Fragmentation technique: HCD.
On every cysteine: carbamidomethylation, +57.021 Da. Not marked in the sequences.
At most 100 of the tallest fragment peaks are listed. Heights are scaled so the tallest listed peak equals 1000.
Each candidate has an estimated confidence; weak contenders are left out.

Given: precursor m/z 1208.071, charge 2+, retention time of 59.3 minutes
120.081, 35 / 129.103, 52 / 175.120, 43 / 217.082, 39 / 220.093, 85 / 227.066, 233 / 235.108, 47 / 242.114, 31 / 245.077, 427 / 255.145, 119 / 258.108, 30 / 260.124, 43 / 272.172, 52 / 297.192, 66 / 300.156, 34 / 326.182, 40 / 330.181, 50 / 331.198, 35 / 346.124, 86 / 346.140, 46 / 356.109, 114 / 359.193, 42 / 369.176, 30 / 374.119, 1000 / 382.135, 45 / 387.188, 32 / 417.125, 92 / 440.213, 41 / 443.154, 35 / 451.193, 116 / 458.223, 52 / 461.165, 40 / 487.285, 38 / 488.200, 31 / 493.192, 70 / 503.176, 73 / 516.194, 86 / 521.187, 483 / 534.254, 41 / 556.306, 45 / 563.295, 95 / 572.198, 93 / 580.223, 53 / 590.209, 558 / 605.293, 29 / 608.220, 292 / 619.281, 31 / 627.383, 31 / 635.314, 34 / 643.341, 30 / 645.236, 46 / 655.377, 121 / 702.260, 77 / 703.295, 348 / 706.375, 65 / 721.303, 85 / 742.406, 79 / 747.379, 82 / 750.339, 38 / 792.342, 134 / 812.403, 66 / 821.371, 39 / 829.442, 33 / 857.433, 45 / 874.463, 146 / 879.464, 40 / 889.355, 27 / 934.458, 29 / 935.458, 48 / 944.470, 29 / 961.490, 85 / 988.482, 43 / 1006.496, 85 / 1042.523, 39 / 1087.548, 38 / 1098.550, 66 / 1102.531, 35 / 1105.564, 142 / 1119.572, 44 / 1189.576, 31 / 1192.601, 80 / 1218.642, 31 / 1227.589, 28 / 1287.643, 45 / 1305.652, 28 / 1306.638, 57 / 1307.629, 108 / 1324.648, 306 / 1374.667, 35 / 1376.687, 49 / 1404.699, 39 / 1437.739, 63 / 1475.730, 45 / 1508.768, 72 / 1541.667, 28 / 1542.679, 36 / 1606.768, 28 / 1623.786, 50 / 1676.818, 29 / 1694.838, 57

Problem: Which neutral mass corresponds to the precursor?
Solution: With 1.00728 as the proton mass, (m/z − 1.00728) × 2 = 2414.127 Da.

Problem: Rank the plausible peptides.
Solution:
1. [Acetyl]-SDEFSLADALPEHSPAKTSAVSN	99%

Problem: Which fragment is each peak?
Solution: 120.081 F immonium, 217.082 a_2, 220.093 y_2, 227.066 b_2-H2O, 235.108 FS internal, 242.114 TSA-H2O internal, 245.077 b_2, 258.108 ADA internal, 260.124 TSA internal, 297.192 PAK internal, 300.156 LAD internal, 346.124 a_3, 356.109 b_3-H2O, 359.193 TSAV internal, 374.119 b_3, 387.188 SLAD internal, 451.193 PEHS internal, 493.192 a_4, 503.176 b_4-H2O, 521.187 b_4, 556.306 PAKTSA internal, 580.223 a_5, 590.209 b_5-H2O, 605.293 y_12-H2O^2, 608.220 b_5, 619.281 PEHSPA internal, 703.295 b_6-H2O, 706.375 y_7, 721.303 b_6, 792.342 b_7, 812.403 y_16^2, 857.433 y_9-NH3, 874.463 y_9, 889.355 b_8-H2O, 944.470 y_10-NH3, 961.490 y_10, 1098.550 y_11, 1227.589 y_12, 1306.638 y_13-H2O, 1307.629 y_13-NH3, 1324.648 y_13, 1437.739 y_14, 1508.768 y_15, 1541.667 b_14, 1542.679 b_14 M+1, 1606.768 y_16-NH3, 1623.786 y_16, 1676.818 y_17-H2O, 1694.838 y_17